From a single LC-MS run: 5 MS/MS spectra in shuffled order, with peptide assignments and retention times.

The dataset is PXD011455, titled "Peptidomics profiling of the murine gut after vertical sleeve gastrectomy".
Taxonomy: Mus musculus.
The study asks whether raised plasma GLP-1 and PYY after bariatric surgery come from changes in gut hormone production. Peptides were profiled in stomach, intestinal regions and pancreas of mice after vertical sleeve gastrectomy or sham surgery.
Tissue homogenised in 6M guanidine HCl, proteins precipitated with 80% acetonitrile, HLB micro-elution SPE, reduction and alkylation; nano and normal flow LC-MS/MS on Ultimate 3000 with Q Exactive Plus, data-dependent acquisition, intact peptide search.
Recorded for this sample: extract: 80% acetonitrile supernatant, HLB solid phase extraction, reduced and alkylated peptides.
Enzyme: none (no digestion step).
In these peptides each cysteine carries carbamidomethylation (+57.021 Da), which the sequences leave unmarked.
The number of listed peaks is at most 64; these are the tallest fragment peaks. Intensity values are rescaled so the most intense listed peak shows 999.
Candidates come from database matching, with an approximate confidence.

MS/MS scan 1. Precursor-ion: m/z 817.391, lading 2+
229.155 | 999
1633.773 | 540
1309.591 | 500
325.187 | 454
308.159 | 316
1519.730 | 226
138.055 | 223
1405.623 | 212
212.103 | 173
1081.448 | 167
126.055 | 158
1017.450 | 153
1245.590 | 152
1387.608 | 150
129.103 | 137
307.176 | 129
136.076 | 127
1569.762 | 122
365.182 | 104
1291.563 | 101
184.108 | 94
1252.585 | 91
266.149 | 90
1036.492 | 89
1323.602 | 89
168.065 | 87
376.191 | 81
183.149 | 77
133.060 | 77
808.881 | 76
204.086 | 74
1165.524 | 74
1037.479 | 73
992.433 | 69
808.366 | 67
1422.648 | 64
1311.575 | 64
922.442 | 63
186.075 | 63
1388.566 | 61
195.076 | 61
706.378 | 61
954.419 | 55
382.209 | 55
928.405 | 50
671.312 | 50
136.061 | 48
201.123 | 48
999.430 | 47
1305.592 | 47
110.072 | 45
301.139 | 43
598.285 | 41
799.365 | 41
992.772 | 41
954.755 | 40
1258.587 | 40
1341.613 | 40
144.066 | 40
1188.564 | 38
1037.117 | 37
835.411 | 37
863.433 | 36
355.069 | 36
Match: NPIGSENSEKTTM(ox)PL
Reliability: confident
Assignments: [(229.155, "y(2)"), (376.191, "y(3)"), (706.378, "y(6)"), (835.411, "y(7)"), (922.442, "y(8)"), (1036.492, "y(9)"), (1165.524, "y(10)"), (1252.585, "y(11)"), (1309.591, "y(12)"), (1519.730, "y(14)"), (212.103, "b(2)"), (325.187, "b(3)"), (382.209, "b(4)"), (598.285, "b(6)"), (799.365, "b(8)"), (928.405, "b(9)"), (1258.587, "b(12)"), (1405.623, "b(13)"), (1245.590, "y(12)-CH4SO"), (1291.563, "y(12)-H2O"), (195.076, "b(2)-NH3"), (307.176, "b(3)-H2O"), (308.159, "b(3)-NH3"), (365.182, "b(4)-NH3"), (1387.608, "b(13)-H2O"), (184.108, "a(2)"), (808.881, "p-NH3^2+"), (1633.773, "p")]
Recorded at 35.0 min

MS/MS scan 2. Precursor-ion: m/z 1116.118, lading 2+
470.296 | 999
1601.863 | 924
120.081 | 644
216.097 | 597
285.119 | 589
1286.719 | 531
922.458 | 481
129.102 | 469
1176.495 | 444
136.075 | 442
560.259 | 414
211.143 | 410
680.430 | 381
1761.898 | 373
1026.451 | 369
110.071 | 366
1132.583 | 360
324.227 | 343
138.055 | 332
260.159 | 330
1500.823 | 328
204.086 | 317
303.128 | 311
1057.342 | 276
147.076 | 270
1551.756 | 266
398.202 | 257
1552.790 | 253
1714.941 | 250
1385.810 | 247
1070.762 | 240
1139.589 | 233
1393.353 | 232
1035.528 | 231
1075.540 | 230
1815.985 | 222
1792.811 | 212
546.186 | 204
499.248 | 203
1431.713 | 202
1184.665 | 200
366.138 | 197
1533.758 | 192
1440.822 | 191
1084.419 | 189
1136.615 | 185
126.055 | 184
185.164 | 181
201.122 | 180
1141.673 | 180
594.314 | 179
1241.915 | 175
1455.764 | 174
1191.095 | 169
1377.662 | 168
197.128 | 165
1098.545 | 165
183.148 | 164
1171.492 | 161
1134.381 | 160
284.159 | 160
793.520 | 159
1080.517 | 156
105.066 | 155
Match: SQSLTLTDVENLHLPLPLLQ
Reliability: confident
Assignments: [(147.076, "y(1)"), (260.159, "y(2)"), (470.296, "y(4)"), (680.430, "y(6)"), (793.520, "y(7)"), (1286.719, "y(11)"), (1385.810, "y(12)"), (1500.823, "y(13)"), (1601.863, "y(14)"), (1714.941, "y(15)"), (1815.985, "y(16)"), (216.097, "b(2)"), (303.128, "b(3)"), (1761.898, "b(16)"), (285.119, "b(3)-H2O"), (398.202, "b(4)-H2O"), (499.248, "b(5)-H2O"), (1533.758, "b(14)-H2O"), (324.227, "int. LPL"), (110.071, "immonium H")]
Recorded at 77.7 min

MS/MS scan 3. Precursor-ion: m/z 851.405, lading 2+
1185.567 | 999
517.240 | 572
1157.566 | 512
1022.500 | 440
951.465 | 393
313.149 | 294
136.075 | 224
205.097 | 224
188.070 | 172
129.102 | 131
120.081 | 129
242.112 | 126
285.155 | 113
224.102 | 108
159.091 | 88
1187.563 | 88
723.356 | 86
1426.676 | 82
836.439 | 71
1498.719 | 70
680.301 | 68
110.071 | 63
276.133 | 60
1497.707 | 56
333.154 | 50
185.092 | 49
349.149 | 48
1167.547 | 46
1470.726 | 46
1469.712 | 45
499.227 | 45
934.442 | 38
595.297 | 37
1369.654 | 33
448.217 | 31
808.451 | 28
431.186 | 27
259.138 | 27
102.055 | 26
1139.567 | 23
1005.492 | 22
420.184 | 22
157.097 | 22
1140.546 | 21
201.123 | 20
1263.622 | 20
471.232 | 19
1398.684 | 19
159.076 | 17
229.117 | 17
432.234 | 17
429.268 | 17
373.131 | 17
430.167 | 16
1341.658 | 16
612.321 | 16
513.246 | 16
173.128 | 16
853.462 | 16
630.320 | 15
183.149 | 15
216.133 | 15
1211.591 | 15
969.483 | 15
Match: RQFYQLDAYPSGAW
Reliability: confident
Assignments: [(205.097, "y(1)"), (276.133, "y(2)"), (333.154, "y(3)"), (420.184, "y(4)"), (517.240, "y(5)"), (680.301, "y(6)"), (432.234, "b(3)"), (595.297, "b(4)"), (723.356, "b(5)"), (836.439, "b(6)"), (951.465, "b(7)"), (1022.500, "b(8)"), (1185.567, "b(9)"), (1369.654, "b(11)"), (1426.676, "b(12)"), (1497.707, "b(13)"), (499.227, "y(5)-H2O"), (934.442, "b(7)-NH3"), (1167.547, "b(9)-H2O"), (1157.566, "a(9)"), (1341.658, "a(11)"), (1398.684, "a(12)"), (1469.712, "a(13)"), (157.097, "int. PS-CO"), (185.092, "int. PS"), (201.123, "int. LD-CO"), (224.102, "int. PSG-H2O"), (229.117, "int. LD"), (242.112, "int. PSG"), (313.149, "int. PSGA"), (120.081, "immonium F"), (136.075, "immonium Y"), (159.091, "immonium W"), (1470.726, "a(13) isotope"), (1498.719, "b(13) isotope")]
Recorded at 57.3 min

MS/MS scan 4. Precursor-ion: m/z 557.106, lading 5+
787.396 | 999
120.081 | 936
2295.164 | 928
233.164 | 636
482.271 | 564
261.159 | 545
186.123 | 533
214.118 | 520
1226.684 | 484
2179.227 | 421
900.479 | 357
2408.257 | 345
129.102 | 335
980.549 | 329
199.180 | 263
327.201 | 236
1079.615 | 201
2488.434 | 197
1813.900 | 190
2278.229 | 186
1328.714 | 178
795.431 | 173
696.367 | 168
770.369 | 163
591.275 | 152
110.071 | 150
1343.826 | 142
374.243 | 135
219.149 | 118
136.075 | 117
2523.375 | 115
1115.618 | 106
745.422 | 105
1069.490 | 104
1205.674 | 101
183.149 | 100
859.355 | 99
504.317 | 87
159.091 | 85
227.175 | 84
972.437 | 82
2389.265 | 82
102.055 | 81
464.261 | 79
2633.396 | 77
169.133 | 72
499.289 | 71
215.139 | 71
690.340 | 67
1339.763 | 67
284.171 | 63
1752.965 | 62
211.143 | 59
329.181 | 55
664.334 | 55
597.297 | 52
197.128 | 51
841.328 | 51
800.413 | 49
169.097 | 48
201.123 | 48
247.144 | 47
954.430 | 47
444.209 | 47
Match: LFIIFEEHTQSPIFVGKVVDPTHK
Reliability: confident
Assignments: [(284.171, "y(2)"), (482.271, "y(4)"), (597.297, "y(5)"), (696.367, "y(6)"), (795.431, "y(7)"), (980.549, "y(9)"), (1079.615, "y(10)"), (1226.684, "y(11)"), (1339.763, "y(12)"), (1752.965, "y(16)"), (2295.164, "y(20)"), (2408.257, "y(21)"), (261.159, "b(2)"), (374.243, "b(3)"), (129.102, "y(1)-H2O"), (464.261, "y(4)-H2O"), (745.422, "b(6)-H2O"), (664.334, "b(11)-H2O^2+"), (233.164, "a(2)"), (183.149, "int. PI-CO"), (186.123, "int. GK"), (199.180, "int. II-CO"), (211.143, "int. PI"), (219.149, "int. FV-CO"), (227.175, "int. II"), (247.144, "int. FV"), (102.055, "immonium E"), (110.071, "immonium H"), (120.081, "immonium F")]
Recorded at 57.2 min

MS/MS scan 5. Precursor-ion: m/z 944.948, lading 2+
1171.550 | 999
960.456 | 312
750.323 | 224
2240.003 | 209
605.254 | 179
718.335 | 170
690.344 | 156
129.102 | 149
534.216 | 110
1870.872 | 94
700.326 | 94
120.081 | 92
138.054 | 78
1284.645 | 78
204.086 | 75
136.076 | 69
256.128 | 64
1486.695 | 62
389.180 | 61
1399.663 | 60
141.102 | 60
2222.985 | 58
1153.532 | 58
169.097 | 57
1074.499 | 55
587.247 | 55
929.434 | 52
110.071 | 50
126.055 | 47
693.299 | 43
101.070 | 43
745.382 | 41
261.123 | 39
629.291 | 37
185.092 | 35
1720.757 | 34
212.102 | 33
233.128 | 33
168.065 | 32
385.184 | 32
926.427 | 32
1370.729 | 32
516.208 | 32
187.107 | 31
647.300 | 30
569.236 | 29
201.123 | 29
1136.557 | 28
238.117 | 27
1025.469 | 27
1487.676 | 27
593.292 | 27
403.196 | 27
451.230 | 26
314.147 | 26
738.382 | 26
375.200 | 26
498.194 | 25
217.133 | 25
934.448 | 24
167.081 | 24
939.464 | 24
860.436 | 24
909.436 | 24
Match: APSFSDIPNPIGSENSEK
Reliability: confident
Assignments: [(693.299, "y(6)"), (750.323, "y(7)"), (960.456, "y(9)"), (1074.499, "y(10)"), (1171.550, "y(11)"), (1284.645, "y(12)"), (1399.663, "y(13)"), (700.326, "y(13)^2+"), (1486.695, "y(14)"), (909.436, "y(17)^2+"), (169.097, "b(2)"), (256.128, "b(3)"), (403.196, "b(4)"), (605.254, "b(6)"), (718.335, "b(7)"), (929.434, "b(9)"), (129.102, "y(1)-H2O"), (1153.532, "y(11)-H2O"), (238.117, "b(3)-H2O"), (385.184, "b(4)-H2O"), (587.247, "b(6)-H2O"), (141.102, "a(2)"), (375.200, "a(4)"), (690.344, "a(7)"), (167.081, "int. PS-H2O"), (185.092, "int. PS"), (212.102, "int. PN"), (534.216, "int. PSFSD"), (647.300, "int. PSFSDI"), (120.081, "immonium F")]
Recorded at 52.0 min